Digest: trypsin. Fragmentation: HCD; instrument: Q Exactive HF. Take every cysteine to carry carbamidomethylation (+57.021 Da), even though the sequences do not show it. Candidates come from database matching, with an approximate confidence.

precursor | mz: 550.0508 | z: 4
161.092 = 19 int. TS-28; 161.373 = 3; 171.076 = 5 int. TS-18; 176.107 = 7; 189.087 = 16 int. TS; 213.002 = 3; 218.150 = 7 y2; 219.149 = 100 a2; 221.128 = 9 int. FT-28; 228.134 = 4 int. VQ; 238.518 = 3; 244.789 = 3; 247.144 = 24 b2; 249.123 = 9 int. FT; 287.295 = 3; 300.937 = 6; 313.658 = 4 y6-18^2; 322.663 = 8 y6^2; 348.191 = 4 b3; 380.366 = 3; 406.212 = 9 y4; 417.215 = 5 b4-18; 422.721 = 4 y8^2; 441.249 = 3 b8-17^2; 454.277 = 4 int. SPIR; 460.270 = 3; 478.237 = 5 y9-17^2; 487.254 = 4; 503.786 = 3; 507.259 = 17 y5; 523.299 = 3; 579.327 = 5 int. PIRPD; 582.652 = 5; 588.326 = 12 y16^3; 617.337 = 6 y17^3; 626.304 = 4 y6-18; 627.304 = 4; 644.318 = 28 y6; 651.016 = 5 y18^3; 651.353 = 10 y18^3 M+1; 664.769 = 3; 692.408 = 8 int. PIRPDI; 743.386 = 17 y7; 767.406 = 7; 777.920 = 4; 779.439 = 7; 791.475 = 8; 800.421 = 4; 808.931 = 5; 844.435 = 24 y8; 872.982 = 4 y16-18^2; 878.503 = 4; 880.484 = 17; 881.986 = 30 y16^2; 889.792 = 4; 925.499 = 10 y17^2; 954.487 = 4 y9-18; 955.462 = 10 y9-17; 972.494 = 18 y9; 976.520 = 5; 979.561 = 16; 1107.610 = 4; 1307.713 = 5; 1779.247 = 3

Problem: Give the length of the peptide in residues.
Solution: The peptide is 20 residues long.

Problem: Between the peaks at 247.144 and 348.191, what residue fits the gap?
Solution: Observed difference: 101.047. Matching residue: threonine (T). Residue mass: 101.048.

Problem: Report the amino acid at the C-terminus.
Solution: K, lysine.

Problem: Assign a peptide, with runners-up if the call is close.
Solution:
1) VFTSPIRPDIVQTVHTGMAK - 0.99

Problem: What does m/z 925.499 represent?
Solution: m/z: 925.499 | Ion: y17^2 | Description: the last 17 residues (SPIRPDIVQTVHTGMAK), charge 2+

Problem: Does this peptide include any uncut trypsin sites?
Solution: It has none.

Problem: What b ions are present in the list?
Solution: b2 and b3.

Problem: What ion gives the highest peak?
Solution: m/z: 219.149 | Ion: a2 | Description: the first 2 residues (VF), charge 1+, minus CO